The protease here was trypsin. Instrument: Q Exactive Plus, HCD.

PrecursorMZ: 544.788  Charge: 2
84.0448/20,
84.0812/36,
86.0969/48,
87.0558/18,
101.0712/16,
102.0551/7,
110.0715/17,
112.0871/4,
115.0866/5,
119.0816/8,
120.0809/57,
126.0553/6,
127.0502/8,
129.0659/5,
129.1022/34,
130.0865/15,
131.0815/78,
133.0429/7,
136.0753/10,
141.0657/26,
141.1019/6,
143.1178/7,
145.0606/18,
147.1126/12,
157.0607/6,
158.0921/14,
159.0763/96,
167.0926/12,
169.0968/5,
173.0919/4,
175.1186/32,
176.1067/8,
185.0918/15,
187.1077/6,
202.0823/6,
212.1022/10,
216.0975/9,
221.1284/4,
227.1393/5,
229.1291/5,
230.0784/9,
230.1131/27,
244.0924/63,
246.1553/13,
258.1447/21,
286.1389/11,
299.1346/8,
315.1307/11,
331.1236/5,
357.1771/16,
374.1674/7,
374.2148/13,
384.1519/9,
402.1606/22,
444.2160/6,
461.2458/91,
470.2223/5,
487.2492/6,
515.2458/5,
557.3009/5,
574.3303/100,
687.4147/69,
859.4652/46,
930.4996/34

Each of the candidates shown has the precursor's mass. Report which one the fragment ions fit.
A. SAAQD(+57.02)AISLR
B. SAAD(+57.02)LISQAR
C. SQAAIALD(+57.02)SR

Result: B, SAAD(+57.02)LISQAR. Ion types: b and y; matched: 5 for A, 12 for B and 2 for C.

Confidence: 90%
Matched peaks: 175.12 = y1 | 246.16 = y2 | 374.21 = y3 | 461.25 = y4 | 574.33 = y5 | 687.41 = y6 | 859.47 = y7 | 930.50 = y8 | 159.08 = b2 | 230.11 = b3 | 402.16 = b4 | 515.25 = b5 | 158.09 = y1-NH3 | 229.13 = y2-NH3 | 444.22 = y4-NH3 | 557.30 = y5-NH3 | 141.07 = b2-H2O | 212.10 = b3-H2O | 384.15 = b4-H2O | 131.08 = a2 | 374.17 = a4 | 487.25 = a5 | 216.10 = internal SQ | 244.09 = internal AD(+57.02) | 258.14 = internal D(+57.02)L-CO | 286.14 = internal D(+57.02)L | 315.13 = internal AAD(+57.02) | 357.18 = internal AD(+57.02)L | 84.04 = imm Q-NH3 | 86.10 = imm L/I | 101.07 = imm Q | 112.09 = imm R-NH3